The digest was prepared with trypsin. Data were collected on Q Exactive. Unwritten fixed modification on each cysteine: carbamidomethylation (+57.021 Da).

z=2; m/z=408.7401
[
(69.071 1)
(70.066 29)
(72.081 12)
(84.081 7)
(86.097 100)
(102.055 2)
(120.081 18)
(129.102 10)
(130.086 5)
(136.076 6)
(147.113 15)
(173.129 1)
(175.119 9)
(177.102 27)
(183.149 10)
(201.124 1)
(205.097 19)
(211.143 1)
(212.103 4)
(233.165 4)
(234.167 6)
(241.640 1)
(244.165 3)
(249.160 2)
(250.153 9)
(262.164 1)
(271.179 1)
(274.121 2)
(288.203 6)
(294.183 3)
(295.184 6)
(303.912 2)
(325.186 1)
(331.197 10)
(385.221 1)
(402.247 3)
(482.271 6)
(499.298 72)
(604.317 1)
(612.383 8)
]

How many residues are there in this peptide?
The peptide has 7 residues.

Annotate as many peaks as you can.
y1 175.119 | y2 288.203 | y3 402.247 | y4 499.298 | y4^2+ 250.153 | y5 612.383 | b2 205.097 | y2-NH3 271.179 | y3-NH3 385.221 | y4-NH3 482.271 | y4-NH3^2+ 241.640 | a2 177.102 | IP-CO internal 183.149 | IP internal 211.143 | PN internal 212.103 | IPN internal 325.186 | Imm-P 70.066 | Imm-L/I 86.097 | Imm-F 120.081

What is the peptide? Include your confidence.
GFIPNIR
Chance of being right: 99%
Other possibilities: none in contention

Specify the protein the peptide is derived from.
Fibrillin-1 (FBN1, P35555), residues 234 to 240 (shared; other genes: 1).

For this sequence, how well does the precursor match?
A theoretical m/z of 408.7400 puts the error at +0.3 ppm.